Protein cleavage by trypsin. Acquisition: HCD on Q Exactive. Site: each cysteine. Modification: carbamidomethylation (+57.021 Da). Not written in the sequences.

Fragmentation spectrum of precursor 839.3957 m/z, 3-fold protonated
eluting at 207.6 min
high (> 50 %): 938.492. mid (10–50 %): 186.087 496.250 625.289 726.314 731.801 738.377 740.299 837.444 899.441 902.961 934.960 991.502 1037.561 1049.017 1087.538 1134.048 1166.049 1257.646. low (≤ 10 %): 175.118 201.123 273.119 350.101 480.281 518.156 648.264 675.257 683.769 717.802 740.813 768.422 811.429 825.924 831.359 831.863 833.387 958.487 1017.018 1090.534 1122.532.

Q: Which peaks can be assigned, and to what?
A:
  175.118 y1
  496.250 y4
  625.289 y5
  738.377 y6
  837.444 y7
  938.492 y8
  1037.561 y9
  825.924 y14(2+)
  899.441 y15(2+)
  934.960 y16(2+)
  991.502 y17(2+)
  1049.017 y18(2+)
  1122.532 y19(2+)
  1166.049 y20(2+)
  186.087 b2
  273.119 b3
  648.264 b6
  683.769 b12(2+)
  902.961 y16-CH4SO(2+)
  1017.018 y18-CH4SO(2+)
  1090.534 y19-CH4SO(2+)
  1134.048 y20-CH4SO(2+)
  518.156 b5-NH3
  675.257 b12-NH3(2+)
  731.801 b13-NH3(2+)
  831.359 b15-H2O(2+)
  831.863 b15-NH3(2+)
  833.387 parent-H2O(3+)
  201.123 internal VT
  350.101 internal SM[Oxidation]D

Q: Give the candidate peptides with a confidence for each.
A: ANSM[Oxidation]DIAM[Oxidation]DRDNLVTVIESAYR
Posterior probability: 99%

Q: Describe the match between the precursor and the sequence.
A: The theoretical value, m/z 839.3967, yields a relative error of -1.2 ppm.